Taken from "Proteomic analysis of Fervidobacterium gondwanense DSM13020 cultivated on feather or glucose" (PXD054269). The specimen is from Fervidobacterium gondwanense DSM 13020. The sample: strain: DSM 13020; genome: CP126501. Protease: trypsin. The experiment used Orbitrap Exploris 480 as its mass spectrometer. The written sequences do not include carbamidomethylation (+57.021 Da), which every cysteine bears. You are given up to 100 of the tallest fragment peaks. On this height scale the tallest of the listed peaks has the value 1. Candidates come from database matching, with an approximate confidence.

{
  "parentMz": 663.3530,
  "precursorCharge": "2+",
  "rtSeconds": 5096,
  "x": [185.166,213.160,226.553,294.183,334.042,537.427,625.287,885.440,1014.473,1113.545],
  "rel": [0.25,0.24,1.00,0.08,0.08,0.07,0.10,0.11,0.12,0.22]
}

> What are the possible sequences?
#1 IVVEFLSEDFK: 99%

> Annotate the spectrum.
a2 185.166 | b2 213.160 | y2 294.183 | y5 625.287 | y7 885.440 | y8 1014.473 | y9 1113.545

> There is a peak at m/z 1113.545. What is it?
At m/z 1113.545 the ion is y9, which denotes the last 9 residues (VEFLSEDFK), charge 1+.

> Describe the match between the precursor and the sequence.
m/z (calc) = 663.3530; error = 0.0 ppm.

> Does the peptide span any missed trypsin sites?
No, none.

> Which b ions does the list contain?
b2.